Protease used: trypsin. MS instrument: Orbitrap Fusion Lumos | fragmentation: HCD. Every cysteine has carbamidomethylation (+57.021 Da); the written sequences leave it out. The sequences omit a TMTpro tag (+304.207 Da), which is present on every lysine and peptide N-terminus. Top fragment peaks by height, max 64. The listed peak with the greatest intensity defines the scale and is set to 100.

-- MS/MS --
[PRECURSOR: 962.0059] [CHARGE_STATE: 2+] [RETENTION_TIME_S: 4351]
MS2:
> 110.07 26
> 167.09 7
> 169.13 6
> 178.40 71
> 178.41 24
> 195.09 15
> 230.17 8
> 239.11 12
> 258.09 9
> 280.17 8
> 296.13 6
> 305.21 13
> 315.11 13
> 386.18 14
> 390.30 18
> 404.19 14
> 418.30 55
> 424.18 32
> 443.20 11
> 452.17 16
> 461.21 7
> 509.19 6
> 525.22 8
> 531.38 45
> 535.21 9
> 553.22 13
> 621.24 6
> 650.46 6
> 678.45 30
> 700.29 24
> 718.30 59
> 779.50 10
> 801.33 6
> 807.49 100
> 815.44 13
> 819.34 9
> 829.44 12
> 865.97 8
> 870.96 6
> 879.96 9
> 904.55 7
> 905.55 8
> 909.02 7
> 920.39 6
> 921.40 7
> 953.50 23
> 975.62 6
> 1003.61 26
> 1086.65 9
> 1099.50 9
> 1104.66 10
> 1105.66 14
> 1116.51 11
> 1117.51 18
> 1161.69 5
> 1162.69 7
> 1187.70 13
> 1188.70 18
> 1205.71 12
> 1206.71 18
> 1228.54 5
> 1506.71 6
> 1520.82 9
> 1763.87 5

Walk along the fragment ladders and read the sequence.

The 2+ precursor at m/z 962.0059 corresponds to a neutral mass of 1921.997 Da.

y-ion ladder, read starting at the C-terminus, from H2O plus a proton (19.018):
y? 404.19: +385.17 = residues not identified by this step
y? 461.21: +57.02 = G
y? 621.24: +160.03 = C(+57.02)
y? 718.30: +97.06 = P
y? 819.34: +101.04 = T
y? 920.39: +101.05 = T
y? 1116.51: +196.12 = a mass that would fit P + V
From: last y ion; to: whole peptide (MH+); difference: 806.49 = residues not identified by this step

b ions read from the N-terminal end; the starting point is a proton (1.007):
b1 418.30: +417.29 = L/I with the terminal +304.21
b2 531.38: +113.08 = L/I
b3 678.45: +147.07 = F
b4 807.49: +129.04 = E
b5 904.55: +97.06 = P
b6 1003.61: +99.06 = V
b7 1104.66: +101.05 = T
b8 1205.71: +101.05 = T

Putting the steps together: LLFEPVTTPCG<385.17>. This is not a full sequence. L stands for leucine or isoleucine, which have the same mass.

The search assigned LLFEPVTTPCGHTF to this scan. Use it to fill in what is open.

HTF weighs 385.175, for the gap of 385.17.
Calculated mass 1921.993 Da; observed 1921.997 Da.

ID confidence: secure
Fragment matches:
110.07 → imm. H
167.09 → GH-CO internal
195.09 → GH internal
239.11 → HT internal
258.09 → PC internal
296.13 → GHT internal
305.21 → intact tag
315.11 → PCG internal
386.18 → y3-H2O
390.30 → a1
404.19 → y3
418.30 → b1
443.20 → y4-H2O
452.17 → PCGH internal
461.21 → y4
531.38 → b2
553.22 → PCGHT internal
621.24 → y5
650.46 → a3
678.45 → b3
700.29 → y6-H2O
718.30 → y6
779.50 → a4
801.33 → y7-H2O
807.49 → b4
819.34 → y7
904.55 → b5
920.39 → y8
975.62 → a6
1003.61 → b6
1086.65 → b7-H2O
1104.66 → b7
1116.51 → y10
1187.70 → b8-H2O
1188.70 → b8-H2O M+1
1205.71 → b8
1206.71 → b8 M+1